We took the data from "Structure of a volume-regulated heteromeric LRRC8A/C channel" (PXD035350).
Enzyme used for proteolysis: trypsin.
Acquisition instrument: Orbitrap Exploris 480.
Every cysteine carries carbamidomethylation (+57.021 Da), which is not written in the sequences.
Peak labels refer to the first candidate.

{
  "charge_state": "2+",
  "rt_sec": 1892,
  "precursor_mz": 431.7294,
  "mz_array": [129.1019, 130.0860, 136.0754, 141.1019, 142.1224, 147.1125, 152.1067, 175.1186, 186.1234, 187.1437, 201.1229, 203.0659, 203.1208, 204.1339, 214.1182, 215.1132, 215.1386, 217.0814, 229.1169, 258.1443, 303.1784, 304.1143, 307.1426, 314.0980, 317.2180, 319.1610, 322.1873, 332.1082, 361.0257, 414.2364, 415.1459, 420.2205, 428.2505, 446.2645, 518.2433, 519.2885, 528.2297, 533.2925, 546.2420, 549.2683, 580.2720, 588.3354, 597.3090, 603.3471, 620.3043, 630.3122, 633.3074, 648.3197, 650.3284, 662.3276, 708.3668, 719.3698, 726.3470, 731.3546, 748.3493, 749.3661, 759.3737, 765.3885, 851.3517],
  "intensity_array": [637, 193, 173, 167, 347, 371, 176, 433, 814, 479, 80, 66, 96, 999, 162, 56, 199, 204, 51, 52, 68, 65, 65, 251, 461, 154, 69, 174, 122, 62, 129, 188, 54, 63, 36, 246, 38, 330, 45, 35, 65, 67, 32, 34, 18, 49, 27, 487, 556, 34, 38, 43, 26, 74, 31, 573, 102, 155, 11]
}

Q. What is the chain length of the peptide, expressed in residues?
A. A total of 8 residues.

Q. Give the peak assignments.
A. 147.1125 y1 +K; 204.1339 y2 +G; 317.2180 y3 +L; 446.2645 y4 +E; 533.2925 y5 +S; 648.3197 y6 +D; 749.3661 y7 +T; 215.1386 b2 +LT; 546.2420 b5 +DSE; 129.1019 y1-H2O; 130.0860 y1-NH3; 186.1234 y2-H2O; 428.2505 y4-H2O; 258.1443 y5-H2O 2+; 630.3122 y6-H2O; 731.3546 y7-H2O; 528.2297 b5-H2O; 187.1437 a2; 518.2433 a5; 203.0659 int. DS; 217.0814 int. TD; 304.1143 int. TDS; 314.0980 int. DSE-H2O; 332.1082 int. DSE

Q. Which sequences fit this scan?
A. LTDSELGK 99%